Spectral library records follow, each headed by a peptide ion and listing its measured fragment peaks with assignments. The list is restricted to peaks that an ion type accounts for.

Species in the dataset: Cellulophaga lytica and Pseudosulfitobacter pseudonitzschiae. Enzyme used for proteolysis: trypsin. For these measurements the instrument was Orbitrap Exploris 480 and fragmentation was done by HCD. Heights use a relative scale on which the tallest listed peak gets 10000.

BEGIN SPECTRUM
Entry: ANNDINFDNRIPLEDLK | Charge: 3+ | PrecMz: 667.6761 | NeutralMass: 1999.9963
| Mass | Abundance | label |
| ---: | ---: | ---: |
| 908.47 | 7178 | y15++ |
| 899.96 | 1511 | y15-NH3++ |
| 851.44 | 4314 | y14++ |
| 793.93 | 6157 | y13++ |
| 737.39 | 10000 | y12++ |
| 728.87 | 1138 | y12-NH3++ |
| 714.40 | 5063 | y6+ |
| 680.37 | 3413 | y11++ |
| 606.83 | 1653 | y10++ |
| 549.32 | 3501 | y9++ |
| 455.22 | 2408 | PLED internal |
| 415.15 | 1588 | b4+ |
| 375.22 | 1370 | y3+ |
| 260.20 | 6108 | y2+ |
| 186.09 | 4595 | b2+ |
| 169.06 | 2478 | b2-NH3+ |
| 147.11 | 3474 | y1+ |
| 130.09 | 1326 | y1-NH3+ |
| 129.10 | 4270 | y1-H2O+ |
| 120.08 | 3950 | imm F |
| 102.06 | 1062 | imm E |
END SPECTRUM
Assignment confidence: high, 99%

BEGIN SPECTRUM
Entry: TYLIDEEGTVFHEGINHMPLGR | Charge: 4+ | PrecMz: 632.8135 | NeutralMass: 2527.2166
| Mass | Abundance | label |
| ---: | ---: | ---: |
| 1260.63 | 529 | y11+ |
| 1123.57 | 791 | y10+ |
| 1019.48 | 4768 | y18++ |
| 1010.96 | 898 | y18-NH3++ |
| 1010.48 | 495 | y18-H2O++ |
| 994.53 | 842 | y9+ |
| 961.96 | 1147 | y17++ |
| 952.95 | 598 | y17-H2O++ |
| 897.44 | 1802 | y16++ |
| 888.93 | 483 | y16-NH3++ |
| 832.92 | 2903 | y15++ |
| 824.42 | 1053 | y7+ |
| 804.41 | 595 | y14++ |
| 754.39 | 1020 | y13++ 13C |
| 753.89 | 986 | y13++ |
| 717.68 | 787 | y19+++ |
| 710.38 | 527 | y6+ |
| 704.35 | 1947 | y12++ |
| 679.99 | 1160 | y18+++ |
| 630.82 | 1345 | y11++ |
| 573.32 | 1016 | y5+ |
| 442.28 | 10000 | y4+ |
| 425.25 | 619 | y4-NH3+ |
| 378.20 | 1875 | b3+ |
| 374.12 | 514 | DEE internal |
| 342.20 | 503 | LID internal |
| 265.12 | 5103 | b2+ |
| 259.09 | 521 | EE internal |
| 245.08 | 1062 | DE internal |
| 237.12 | 9268 | a2+ |
| 229.12 | 589 | ID internal |
| 227.18 | 753 | LI internal |
| 221.64 | 1071 | y4++ |
| 217.08 | 886 | DE-CO internal |
| 199.18 | 2812 | LI-CO internal |
| 136.08 | 869 | imm Y |
| 110.07 | 867 | imm H |
| 104.05 | 1133 | imm M |
END SPECTRUM
Assignment confidence: high, 99%

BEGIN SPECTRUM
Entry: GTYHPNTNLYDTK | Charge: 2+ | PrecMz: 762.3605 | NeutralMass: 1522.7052
| Mass | Abundance | label |
| ---: | ---: | ---: |
| 1377.60 | 424 | b12+ |
| 1276.56 | 2338 | b11+ |
| 1259.54 | 194 | b11-NH3+ |
| 1258.56 | 165 | b11-H2O+ |
| 1202.59 | 491 | y10+ |
| 1161.53 | 774 | b10+ |
| 1065.52 | 10000 | y9+ |
| 1048.50 | 566 | y9-NH3+ |
| 1047.52 | 669 | y9-H2O+ |
| 998.47 | 1259 | b9+ |
| 970.48 | 251 | a9+ |
| 968.47 | 613 | y8+ |
| 885.38 | 746 | b8+ |
| 854.43 | 371 | y7+ |
| 771.35 | 167 | b7+ |
| 753.36 | 1984 | p-H2O++ |
| 683.33 | 457 | y11++ |
| 639.34 | 362 | y5+ |
| 601.79 | 1913 | y10++ |
| 592.79 | 670 | y10-H2O++ |
| 540.28 | 486 | PNTNL internal |
| 533.26 | 406 | y9++ |
| 526.25 | 1135 | y4+ |
| 499.74 | 215 | b9++ |
| 459.20 | 3289 | b4+ |
| 441.19 | 435 | b4-H2O+ |
| 431.20 | 3181 | a4+ |
| 427.20 | 253 | PNTN internal |
| 363.19 | 969 | y3+ |
| 345.18 | 200 | y3-H2O+ |
| 304.13 | 321 | b3-H2O+ |
| 301.13 | 615 | YH internal |
| 279.10 | 206 | YD internal |
| 273.13 | 657 | YH-CO internal |
| 248.16 | 3437 | y2+ |
| 230.15 | 397 | y2-H2O+ |
| 147.11 | 1178 | y1+ |
| 136.08 | 1529 | imm Y |
| 130.09 | 433 | y1-NH3+ |
| 129.10 | 1127 | y1-H2O+ |
| 110.07 | 3808 | imm H |
END SPECTRUM
Assignment confidence: high, 99%

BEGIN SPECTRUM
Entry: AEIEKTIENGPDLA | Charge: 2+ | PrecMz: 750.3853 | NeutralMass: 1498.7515
| Mass | Abundance | label |
| ---: | ---: | ---: |
| 1299.68 | 1386 | y12+ |
| 1297.63 | 8432 | b12+ |
| 1280.61 | 2781 | b12-NH3+ |
| 1186.60 | 1731 | y11+ |
| 1085.55 | 2508 | b10+ |
| 1068.53 | 1831 | b10-NH3+ |
| 1057.55 | 1958 | y10+ |
| 1028.53 | 2642 | b9+ |
| 1011.51 | 1649 | b9-NH3+ |
| 914.48 | 5036 | b8+ |
| 785.45 | 3005 | b7+ |
| 767.43 | 3006 | b7-H2O+ |
| 715.33 | 1409 | y7+ |
| 672.36 | 3560 | b6+ |
| 654.35 | 1958 | b6-H2O+ |
| 640.31 | 3818 | b12-H2O++ |
| 586.28 | 1613 | y6+ |
| 571.31 | 1801 | b5+ |
| 443.21 | 2699 | b4+ |
| 415.22 | 3788 | y4+ |
| 384.15 | 2124 | NGPD internal |
| 383.19 | 1827 | GPDL internal |
| 326.17 | 2025 | PDL internal |
| 314.17 | 3377 | b3+ |
| 270.11 | 5506 | GPD internal |
| 203.14 | 2871 | y2+ |
| 201.09 | 10000 | b2+ |
| 173.09 | 4951 | a2+ |
| 102.06 | 2035 | imm E |
END SPECTRUM
Assignment confidence: high, 99%